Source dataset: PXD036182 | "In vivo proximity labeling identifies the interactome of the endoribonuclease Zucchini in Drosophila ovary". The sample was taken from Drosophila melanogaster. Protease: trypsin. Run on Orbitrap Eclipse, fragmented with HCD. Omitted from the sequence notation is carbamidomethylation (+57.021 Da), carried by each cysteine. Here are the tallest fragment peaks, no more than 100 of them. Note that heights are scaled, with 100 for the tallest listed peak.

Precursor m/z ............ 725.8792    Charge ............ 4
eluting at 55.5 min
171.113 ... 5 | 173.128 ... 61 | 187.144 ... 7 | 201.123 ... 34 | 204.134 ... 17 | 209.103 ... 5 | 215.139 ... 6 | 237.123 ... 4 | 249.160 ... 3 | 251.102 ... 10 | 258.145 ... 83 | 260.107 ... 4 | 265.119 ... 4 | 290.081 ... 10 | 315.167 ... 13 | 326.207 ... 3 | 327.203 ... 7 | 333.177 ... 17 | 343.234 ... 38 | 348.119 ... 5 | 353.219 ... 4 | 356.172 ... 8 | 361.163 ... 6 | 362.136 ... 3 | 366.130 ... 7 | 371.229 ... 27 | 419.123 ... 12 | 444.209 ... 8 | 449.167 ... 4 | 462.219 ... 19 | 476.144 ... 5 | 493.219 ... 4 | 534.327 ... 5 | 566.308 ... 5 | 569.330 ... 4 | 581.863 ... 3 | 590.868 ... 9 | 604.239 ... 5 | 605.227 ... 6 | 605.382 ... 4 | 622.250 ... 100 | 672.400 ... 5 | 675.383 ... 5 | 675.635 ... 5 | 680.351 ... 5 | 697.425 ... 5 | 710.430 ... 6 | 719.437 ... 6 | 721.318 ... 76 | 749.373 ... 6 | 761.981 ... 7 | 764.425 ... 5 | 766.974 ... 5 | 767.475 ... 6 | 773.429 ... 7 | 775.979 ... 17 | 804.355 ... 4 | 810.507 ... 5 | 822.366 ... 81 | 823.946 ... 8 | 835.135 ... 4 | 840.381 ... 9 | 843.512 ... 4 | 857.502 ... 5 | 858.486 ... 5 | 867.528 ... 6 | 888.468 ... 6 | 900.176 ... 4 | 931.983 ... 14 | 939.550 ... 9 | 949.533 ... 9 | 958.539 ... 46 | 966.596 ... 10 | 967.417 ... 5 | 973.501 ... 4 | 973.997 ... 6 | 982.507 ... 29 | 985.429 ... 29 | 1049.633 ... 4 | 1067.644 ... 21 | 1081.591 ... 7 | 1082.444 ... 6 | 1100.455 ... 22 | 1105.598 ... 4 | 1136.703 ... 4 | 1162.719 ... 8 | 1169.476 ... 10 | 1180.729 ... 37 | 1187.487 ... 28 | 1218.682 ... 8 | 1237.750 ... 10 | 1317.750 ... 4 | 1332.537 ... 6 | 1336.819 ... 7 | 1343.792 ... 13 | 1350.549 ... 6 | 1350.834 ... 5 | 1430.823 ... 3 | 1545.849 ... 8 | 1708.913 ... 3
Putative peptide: SLGLPTKLEKGIVTLYSDYTVCEEGK
Reliability: good
Lower-ranked matches: SLGLPTKLEKIGVTLYSDYTVCEEGK, speculative
The peaks leave doubt about the order of one residue pair.
Mods: only the fixed ones
Mass error: -0.4 ppm
Intensity explained: 77%
Backbone bonds with an ion: 21 of 25
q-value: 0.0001
From protein: Ribosome assembly factor mrt4 (RpLP0-like, Q7K1Q7)
Species: Drosophila melanogaster
Observed mass: 2899.488 Da
Residues the ladder does not order: S1-L2, P5-T6, G11-I12, G25-K26
Explained peaks (best match):
ion	m/z
y5	622.250
b3	258.145
y7	822.366
y6	721.318
a2	173.128
b18^2	958.539
a4	343.234
b2	201.123
y8	985.429
y10	1187.487
b4	371.229
y9	1100.455
b10	1067.644
y4	462.219
y3	333.177
b15^2	775.979
y2	204.134
y3-H2O	315.167
internal-CEE	419.123
y10-H2O	1169.476
internal-YS	251.102
internal-CE	290.081
b12	1237.750
b18-H2O^2	949.533
b9	939.550
y4-H2O	444.209
internal-PTK	327.203
internal-YSD	366.130
b13	1336.819
b20-H2O^2	1081.591
internal-TL-CO	187.144
b14-H2O^2	710.430
y11-H2O	1332.537
y9-H2O	1082.444
b15-H2O^2 13C	767.475
y5-NH3	605.227
b14^2	719.437
y11	1350.549
internal-TL	215.139
y6^2	361.163
internal-YSD-H2O	348.119
internal-LG	171.113
y8-H2O	967.417
b10^2	534.327
b7	697.425
b15-H2O^2	766.974
b16^2	857.502
b8	810.507
internal-CEEG	476.144
y5-H2O	604.239
y8^2	493.219
b4-H2O	353.219
internal-YT	265.119
internal-YT-CO	237.123
internal-VC	260.107
b10-H2O	1049.633
b6	569.330
y7-H2O	804.355